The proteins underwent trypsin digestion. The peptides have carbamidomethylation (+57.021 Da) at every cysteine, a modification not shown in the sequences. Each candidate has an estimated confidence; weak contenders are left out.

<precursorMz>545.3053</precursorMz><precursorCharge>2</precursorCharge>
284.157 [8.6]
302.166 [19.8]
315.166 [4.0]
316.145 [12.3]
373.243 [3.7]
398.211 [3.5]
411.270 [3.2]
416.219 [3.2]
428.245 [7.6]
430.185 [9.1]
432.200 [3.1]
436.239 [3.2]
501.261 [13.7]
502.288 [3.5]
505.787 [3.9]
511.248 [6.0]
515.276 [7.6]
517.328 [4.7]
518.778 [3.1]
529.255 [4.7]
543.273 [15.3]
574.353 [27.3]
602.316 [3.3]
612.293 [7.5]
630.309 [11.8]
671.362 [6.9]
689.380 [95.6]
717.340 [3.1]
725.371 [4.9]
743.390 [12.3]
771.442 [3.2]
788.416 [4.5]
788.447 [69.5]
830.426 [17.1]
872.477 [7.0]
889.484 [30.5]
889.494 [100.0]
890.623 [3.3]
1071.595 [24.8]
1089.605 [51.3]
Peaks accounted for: 889.494 (y8), 689.380 (y6), 788.447 (y7), 1089.605 (p), 574.353 (y5), 302.166 (b3), 830.426 (b8), 284.157 (b3-18), 428.245 (int. GKEI), 671.362 (y6-18), 517.328 (y4), 315.166 (int. GKE)
Peptide candidates:
  SITVDGKEIK [very strong]
Formula: C47H84N12O17
Monoisotopic mass: 1088.6077 Da
Precursor mass error: -10.7 ppm
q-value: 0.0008